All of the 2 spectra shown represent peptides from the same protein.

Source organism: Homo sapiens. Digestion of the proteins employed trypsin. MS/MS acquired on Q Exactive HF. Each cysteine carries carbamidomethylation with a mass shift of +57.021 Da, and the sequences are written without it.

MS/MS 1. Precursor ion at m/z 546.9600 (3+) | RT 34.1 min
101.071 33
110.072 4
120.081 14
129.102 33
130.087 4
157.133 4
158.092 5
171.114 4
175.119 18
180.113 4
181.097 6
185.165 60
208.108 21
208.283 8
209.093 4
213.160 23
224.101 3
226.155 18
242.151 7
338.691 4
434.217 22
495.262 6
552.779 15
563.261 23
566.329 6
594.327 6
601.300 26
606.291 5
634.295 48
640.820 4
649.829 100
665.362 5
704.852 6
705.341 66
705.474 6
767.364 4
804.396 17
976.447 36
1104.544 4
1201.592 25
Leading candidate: VLQPPKGDVAAECVR
Confidence: 0.99
Assigned peaks:
101.071 33 imm Q
110.072 4 ?
120.081 14 ?
129.102 33 ?
130.087 4 ?
157.133 4 ?
158.092 5 y1-NH3
171.114 4 internal-VA
175.119 18 y1
180.113 4 ?
181.097 6 ?
185.165 60 a2
208.108 21 ?
208.283 8 ?
209.093 4 ?
213.160 23 b2
224.101 3 ?
226.155 18 internal-PK
242.151 7 internal-LQ
338.691 4 ?
434.217 22 y3
495.262 6 ?
552.779 15 y10^2
563.261 23 y4
566.329 6 ?
594.327 6 b12-H2O^2
601.300 26 y11^2
606.291 5 ?
634.295 48 y5
640.820 4 y12-H2O^2
649.829 100 y12^2
665.362 5 ?
704.852 6 y13-H2O^2
705.341 66 y6
705.474 6 ?
767.364 4 ?
804.396 17 y7
976.447 36 y9
1104.544 4 y10
1201.592 25 y11

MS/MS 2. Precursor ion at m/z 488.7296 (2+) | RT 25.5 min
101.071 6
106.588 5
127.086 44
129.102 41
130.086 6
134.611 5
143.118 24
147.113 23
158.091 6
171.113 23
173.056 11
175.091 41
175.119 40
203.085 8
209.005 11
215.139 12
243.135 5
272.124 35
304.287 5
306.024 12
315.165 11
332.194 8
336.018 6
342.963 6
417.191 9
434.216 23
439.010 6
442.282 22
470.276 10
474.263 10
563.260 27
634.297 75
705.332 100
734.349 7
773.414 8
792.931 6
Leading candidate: GDVAAECVR
Confidence: 0.99
Assigned peaks:
101.071 6 ?
106.588 5 ?
127.086 44 ?
129.102 41 ?
130.086 6 ?
134.611 5 ?
143.118 24 internal-VA-CO
147.113 23 ?
158.091 6 y1-NH3
171.113 23 internal-VA
173.056 11 b2
175.091 41 ?
175.119 40 y1
203.085 8 ?
209.005 11 ?
215.139 12 ?
243.135 5 ?
272.124 35 b3
304.287 5 ?
306.024 12 ?
315.165 11 ?
332.194 8 ?
336.018 6 ?
342.963 6 ?
417.191 9 y3-NH3
434.216 23 y3
439.010 6 ?
442.282 22 ?
470.276 10 ?
474.263 10 ?
563.260 27 y4
634.297 75 y5
705.332 100 y6
734.349 7 ?
773.414 8 ?
792.931 6 ?

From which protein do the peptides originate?
Catechol O-methyltransferase domain-containing protein 1 (COMTD1, Q86VU5).

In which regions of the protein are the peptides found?
VLQPPKGDVAAECVR (219-233), GDVAAECVR (225-233).

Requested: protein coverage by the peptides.
15/262 residues (6%).